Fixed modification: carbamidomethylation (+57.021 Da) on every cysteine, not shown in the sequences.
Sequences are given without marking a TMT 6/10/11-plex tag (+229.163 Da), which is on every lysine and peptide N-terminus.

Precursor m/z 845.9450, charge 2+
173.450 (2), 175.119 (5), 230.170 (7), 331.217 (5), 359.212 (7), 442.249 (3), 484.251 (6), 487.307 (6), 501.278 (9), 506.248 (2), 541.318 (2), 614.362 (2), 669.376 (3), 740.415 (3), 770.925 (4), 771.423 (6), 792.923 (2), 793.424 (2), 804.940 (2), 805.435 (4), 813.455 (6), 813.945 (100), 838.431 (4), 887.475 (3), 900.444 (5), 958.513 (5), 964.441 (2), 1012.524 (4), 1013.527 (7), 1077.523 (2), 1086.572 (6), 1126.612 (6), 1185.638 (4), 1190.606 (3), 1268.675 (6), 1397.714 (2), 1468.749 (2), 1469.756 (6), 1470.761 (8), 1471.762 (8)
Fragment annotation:
| m/z | ion |
|---|---|
| 175.12 | y1 |
| 501.28 | y5 |
| 614.36 | y6 |
| 887.48 | y8 |
| 958.51 | y9 |
| 1086.57 | y10 |
| 1185.64 | y11 |
| 359.21 | b1 |
| 506.25 | b2 |
| 964.44 | b6 |
| 1077.52 | b7 |
| 1190.61 | b8 |
| 484.25 | y5-NH3 |
| 1268.68 | y12-CH4SO |
| 442.25 | b2-CH4SO |
| 541.32 | b3-CH4SO |
| 669.38 | b4-CH4SO |
| 740.42 | b5-CH4SO |
| 900.44 | b6-CH4SO |
| 1013.53 | b7-CH4SO |
| 1126.61 | b8-CH4SO |
| 1397.71 | b11-H2O |
| 331.22 | a1 |
| 813.95 | p-CH4SO²⁺ |
| 230.17 | cleaved tag |
Peptide candidates:
* EM(ox)VQACLLPGATR (prob. 0.99)
Mods: oxidation on M2
Precursor error: +0.6 ppm
Matched intensity: 76%
Bond coverage: 9 of 12
Protein: Small ribosomal subunit protein uS14c (rps14, P56804)
Species: Arabidopsis thaliana
Measured neutral mass: 1689.875 Da

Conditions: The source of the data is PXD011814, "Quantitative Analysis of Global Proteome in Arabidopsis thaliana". Sample origin: Arabidopsis thaliana. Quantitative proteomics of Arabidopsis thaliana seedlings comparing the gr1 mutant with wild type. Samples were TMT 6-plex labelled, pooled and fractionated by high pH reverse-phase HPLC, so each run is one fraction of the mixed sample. Protease used: trypsin. The mass spectrometer used was Q Exactive, with HCD as the fragmentation method.